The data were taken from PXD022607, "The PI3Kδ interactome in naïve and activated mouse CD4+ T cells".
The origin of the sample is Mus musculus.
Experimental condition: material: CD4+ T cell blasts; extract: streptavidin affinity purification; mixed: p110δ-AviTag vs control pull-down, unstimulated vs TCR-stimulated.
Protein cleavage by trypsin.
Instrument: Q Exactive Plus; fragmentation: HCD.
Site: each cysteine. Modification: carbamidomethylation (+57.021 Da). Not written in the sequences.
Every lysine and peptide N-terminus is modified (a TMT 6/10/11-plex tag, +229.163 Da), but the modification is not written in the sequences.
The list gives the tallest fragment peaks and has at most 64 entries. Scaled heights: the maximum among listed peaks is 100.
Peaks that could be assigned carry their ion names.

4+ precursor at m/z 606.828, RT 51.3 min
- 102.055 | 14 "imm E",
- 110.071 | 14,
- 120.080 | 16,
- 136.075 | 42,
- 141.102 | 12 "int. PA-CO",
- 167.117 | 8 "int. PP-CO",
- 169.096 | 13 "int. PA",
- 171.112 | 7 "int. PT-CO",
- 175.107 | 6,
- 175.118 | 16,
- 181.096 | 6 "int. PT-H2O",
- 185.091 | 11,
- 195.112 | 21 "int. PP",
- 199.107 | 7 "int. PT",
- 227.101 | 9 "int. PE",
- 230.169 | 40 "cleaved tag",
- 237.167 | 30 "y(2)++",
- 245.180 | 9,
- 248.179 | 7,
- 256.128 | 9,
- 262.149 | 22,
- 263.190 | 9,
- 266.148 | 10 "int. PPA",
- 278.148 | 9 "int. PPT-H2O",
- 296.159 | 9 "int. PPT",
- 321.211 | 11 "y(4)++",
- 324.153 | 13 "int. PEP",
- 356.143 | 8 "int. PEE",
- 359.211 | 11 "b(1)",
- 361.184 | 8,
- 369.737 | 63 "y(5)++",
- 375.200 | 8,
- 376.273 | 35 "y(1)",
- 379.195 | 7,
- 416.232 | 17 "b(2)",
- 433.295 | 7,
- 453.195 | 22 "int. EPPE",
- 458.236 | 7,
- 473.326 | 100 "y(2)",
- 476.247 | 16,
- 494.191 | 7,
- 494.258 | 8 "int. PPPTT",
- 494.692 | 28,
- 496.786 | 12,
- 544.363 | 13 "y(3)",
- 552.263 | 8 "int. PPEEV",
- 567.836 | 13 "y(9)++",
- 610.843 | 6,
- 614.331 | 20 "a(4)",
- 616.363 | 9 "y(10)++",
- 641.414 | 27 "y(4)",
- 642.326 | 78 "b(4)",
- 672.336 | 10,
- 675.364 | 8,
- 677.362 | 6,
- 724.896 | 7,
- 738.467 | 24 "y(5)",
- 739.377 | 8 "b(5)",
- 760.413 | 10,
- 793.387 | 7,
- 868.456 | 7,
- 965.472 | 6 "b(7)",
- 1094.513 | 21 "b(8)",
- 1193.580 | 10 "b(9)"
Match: EGPEPPEEVPPPTTPPAPK
Conf.: very strong, 99%
Molecular formula: C105[13C]8H176N22[15N]2O34
Theoretical neutral mass: 2423.2990 Da
Explained intensity: 69%
Cleavages seen: 13 of 18
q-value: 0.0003
From protein: Protein PRRC2A (Prrc2a, Q7TSC1)
Taxon: Mus musculus
Neutral mass: 2423.283 Da